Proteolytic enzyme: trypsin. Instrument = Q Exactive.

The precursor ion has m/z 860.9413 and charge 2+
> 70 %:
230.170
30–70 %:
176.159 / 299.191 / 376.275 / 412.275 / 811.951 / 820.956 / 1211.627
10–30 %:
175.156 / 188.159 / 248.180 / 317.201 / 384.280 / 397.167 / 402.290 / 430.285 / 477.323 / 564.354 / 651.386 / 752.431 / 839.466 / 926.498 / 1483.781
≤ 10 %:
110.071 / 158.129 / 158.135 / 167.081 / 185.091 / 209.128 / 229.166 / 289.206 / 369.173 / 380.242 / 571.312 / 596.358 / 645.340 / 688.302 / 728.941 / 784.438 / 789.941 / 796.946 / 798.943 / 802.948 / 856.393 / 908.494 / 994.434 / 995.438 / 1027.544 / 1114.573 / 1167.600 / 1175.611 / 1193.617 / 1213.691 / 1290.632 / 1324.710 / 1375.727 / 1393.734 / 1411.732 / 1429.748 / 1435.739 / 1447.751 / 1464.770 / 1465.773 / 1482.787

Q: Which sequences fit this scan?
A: (+229.16)-S(+79.97)LPSTSSTSSTK(+229.16) (confidence 99%)

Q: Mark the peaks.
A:
- tag ion, 230.17
- a1, 369.17
- y1, 376.28
- b1, 397.17
- b2-H3PO4, 412.28
- y2, 477.32
- y3, 564.35
- b4-H3PO4, 596.36
- y4, 651.39
- y5, 752.43
- b6-H3PO4, 784.44
- precursor-H3PO4^2, 811.95
- y6, 839.47
- y7-H2O, 908.49
- y7, 926.50
- y8, 1027.54
- y9, 1114.57
- y10-H2O, 1193.62
- y10, 1211.63
- y11, 1324.71

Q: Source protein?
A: Nuclear factor 1 A-type (NFIA, Q12857), residues 265 to 276.

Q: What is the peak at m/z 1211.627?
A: The ion at m/z 1211.627 is y10, corresponding to the last 10 residues (PSTSSTSSTK), charge 1+.